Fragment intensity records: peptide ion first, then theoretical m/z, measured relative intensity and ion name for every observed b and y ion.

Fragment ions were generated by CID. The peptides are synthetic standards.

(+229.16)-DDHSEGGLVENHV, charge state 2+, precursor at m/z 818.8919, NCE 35
{255.145, 4%} (y2)
{345.197, 8%} (b1)
{369.188, 6%} (y3)
{460.224, 34%} (b2)
{464.204, 7%} (b7^2)
{498.231, 6%} (y4)
{520.754, 10%} (y10^2)
{570.280, 6%} (b9^2)
{597.299, 15%} (y5)
{634.801, 10%} (b10^2)
{684.315, 8%} (b4)
{691.823, 26%} (b11^2)
{710.383, 2%} (y6)
{760.352, 100%} (b12^2)
{767.405, 3%} (y7)
{824.426, 2%} (y8)
{870.379, 4%} (b6)
{927.401, 6%} (b7)
{953.469, 2%} (y9)
{1040.501, 22%} (y10)
{1139.553, 28%} (b9)
{1177.560, 21%} (y11)
{1268.596, 26%} (b10)
{1292.587, 5%} (y12)
{1382.639, 23%} (b11)

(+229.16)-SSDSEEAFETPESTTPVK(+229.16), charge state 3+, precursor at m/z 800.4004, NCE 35
{286.702, 2%} (y3^2)
{317.202, 1%} (b1)
{337.226, 1%} (y4^2)
{376.276, 12%} (y1)
{475.344, 2%} (y2)
{519.261, 1%} (b3)
{544.313, 19%} (y8^2)
{572.397, 100%} (y3)
{594.837, 6%} (y9^2)
{606.293, 10%} (b4)
{659.359, 2%} (y10^2)
{673.445, 22%} (y4)
{732.893, 2%} (y11^2)
{735.336, 2%} (b5)
{768.411, 12%} (y12^2)
{774.492, 9%} (y5)
{832.933, 2%} (y13^2)
{861.524, 5%} (y6)
{864.378, 7%} (b6)
{897.454, 2%} (y14^2)
{935.416, 14%} (b7)
{990.567, 3%} (y7)
{1042.000, 2%} (y17^2)
{1082.484, 9%} (b8)
{1087.620, 15%} (y8)
{1188.667, 2%} (y9)
{1211.526, 16%} (b9)
{1312.574, 26%} (b10)
{1538.670, 2%} (b12)

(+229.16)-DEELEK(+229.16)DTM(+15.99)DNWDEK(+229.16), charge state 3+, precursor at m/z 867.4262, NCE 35
{376.276, 8%} (y1)
{505.318, 38%} (y2)
{601.837, 8%} (b6^2)
{603.282, 8%} (b3)
{620.345, 8%} (y3)
{659.351, 100%} (b7^2)
{709.874, 8%} (b8^2)
{806.425, 8%} (y4)
{840.906, 69%} (b10^2)
{845.409, 15%} (b5)
{897.927, 8%} (b11^2)
{920.468, 46%} (y5)
{1048.480, 46%} (b13^2)
{1128.541, 8%} (y14^2)
{1283.578, 15%} (y8)

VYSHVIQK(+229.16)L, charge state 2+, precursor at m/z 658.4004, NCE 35
{350.171, 1%} (b3)
{483.819, 26%} (y6^2)
{487.230, 18%} (b4)
{489.360, 23%} (y2)
{527.335, 26%} (y7^2)
{586.298, 49%} (b5)
{592.853, 60%} (b8^2)
{608.866, 11%} (y8^2)
{617.418, 44%} (y3)
{699.382, 20%} (b6)
{730.502, 100%} (y4)
{827.441, 11%} (b7)
{829.571, 34%} (y5)
{966.630, 3%} (y6)
{1053.662, 5%} (y7)

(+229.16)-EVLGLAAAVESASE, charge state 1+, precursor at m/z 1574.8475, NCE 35
{458.281, 7%} (b2)
{571.365, 19%} (b3)
{628.387, 45%} (b4)
{741.471, 58%} (b5)
{812.508, 81%} (b6)
{883.545, 89%} (b7)
{954.582, 100%} (b8)
{1053.651, 71%} (b9)
{1182.693, 67%} (b10)
{1269.725, 28%} (b11)
{1340.762, 8%} (b12)
{1427.794, 27%} (b13)

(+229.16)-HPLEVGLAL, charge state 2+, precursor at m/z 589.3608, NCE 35
{203.139, 2%} (y2)
{353.708, 3%} (b4^2)
{367.229, 4%} (b1)
{373.245, 2%} (y4)
{403.242, 7%} (b5^2)
{431.753, 76%} (b6^2)
{472.313, 4%} (y5)
{488.295, 99%} (b7^2)
{523.813, 100%} (b8^2)
{577.366, 3%} (b3)
{706.409, 8%} (b4)
{805.477, 10%} (b5)
{811.492, 3%} (y8)
{862.498, 8%} (b6)
{975.582, 5%} (b7)
{1046.620, 1%} (b8)

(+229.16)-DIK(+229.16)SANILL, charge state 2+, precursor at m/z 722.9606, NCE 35
{345.197, 10%} (b1)
{451.789, 5%} (b4^2)
{458.281, 2%} (b2)
{487.308, 10%} (b5^2)
{544.329, 97%} (b6^2)
{600.871, 100%} (b7^2)
{657.413, 77%} (b8^2)
{815.539, 3%} (b3)
{902.571, 1%} (b4)
{973.608, 2%} (b5)
{987.640, 3%} (y7)
{1087.651, 4%} (b6)
{1100.724, 6%} (y8)
{1200.735, 2%} (b7)

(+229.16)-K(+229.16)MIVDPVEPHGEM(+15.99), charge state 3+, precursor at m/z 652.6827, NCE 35
{294.218, 1%} (b1^2)
{352.117, 3%} (y3)
{359.738, 3%} (b2^2)
{416.280, 8%} (b3^2)
{465.814, 7%} (b4^2)
{489.176, 2%} (y4)
{523.328, 100%} (b5^2)
{571.854, 5%} (b6^2)
{586.229, 26%} (y5)
{587.428, 6%} (b1)
{619.790, 7%} (y11^2)
{621.388, 19%} (b7^2)
{685.910, 88%} (b8^2)
{715.272, 1%} (y6)
{734.436, 6%} (b9^2)
{802.965, 14%} (b10^2)
{814.340, 1%} (y7)
{831.553, 3%} (b3)
{895.997, 2%} (b12^2)
{911.393, 20%} (y8)
{930.621, 2%} (b4)
{1026.420, 1%} (y9)
{1045.648, 7%} (b5)
{1125.488, 1%} (y10)
{1370.812, 2%} (b8)